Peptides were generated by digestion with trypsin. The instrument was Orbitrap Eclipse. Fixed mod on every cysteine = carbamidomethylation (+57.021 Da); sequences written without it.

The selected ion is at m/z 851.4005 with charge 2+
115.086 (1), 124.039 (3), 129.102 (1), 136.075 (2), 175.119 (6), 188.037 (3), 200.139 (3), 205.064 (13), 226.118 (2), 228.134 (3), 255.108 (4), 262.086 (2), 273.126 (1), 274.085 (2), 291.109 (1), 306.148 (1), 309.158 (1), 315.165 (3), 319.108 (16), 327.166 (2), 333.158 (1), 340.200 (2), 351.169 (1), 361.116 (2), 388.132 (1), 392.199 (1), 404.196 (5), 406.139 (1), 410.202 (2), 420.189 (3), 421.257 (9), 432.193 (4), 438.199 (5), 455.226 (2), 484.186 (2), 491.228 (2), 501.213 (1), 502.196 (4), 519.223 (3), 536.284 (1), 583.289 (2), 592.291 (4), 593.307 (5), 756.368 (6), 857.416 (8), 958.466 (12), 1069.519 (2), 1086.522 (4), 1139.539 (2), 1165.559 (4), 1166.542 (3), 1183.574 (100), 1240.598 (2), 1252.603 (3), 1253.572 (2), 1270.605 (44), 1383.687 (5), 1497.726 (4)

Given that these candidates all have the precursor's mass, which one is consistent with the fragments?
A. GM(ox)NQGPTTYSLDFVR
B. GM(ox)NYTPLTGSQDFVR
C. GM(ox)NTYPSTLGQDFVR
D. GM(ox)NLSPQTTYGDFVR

It is D, GM(ox)NLSPQTTYGDFVR.

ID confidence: 99%
What each peak is: 136.075 is immonium Y, 175.119 is y1, 200.139 is internal NL-CO, 205.064 is b2, 226.118 is internal PQ, 228.134 is internal NL, 255.108 is b3-CH4SO, 262.086 is internal M(ox)N, 291.109 is a3, 309.158 is internal PQT-H2O, 315.165 is internal NLS, 319.108 is b3, 327.166 is internal PQT, 404.196 is a4, 421.257 is y3, 432.193 is b4, 455.226 is b5-CH4SO, 491.228 is a5, 501.213 is b5-H2O, 502.196 is b5-NH3, 519.223 is b5, 536.284 is y4, 583.289 is y10-H2O 2+, 592.291 is y10 2+, 593.307 is y5, 756.368 is y6, 857.416 is y7, 958.466 is y8, 1086.522 is y9, 1165.559 is y10-H2O, 1166.542 is y10-NH3, 1183.574 is y10, 1252.603 is y11-H2O, 1253.572 is y11-NH3, 1270.605 is y11, 1383.687 is y12, 1497.726 is y13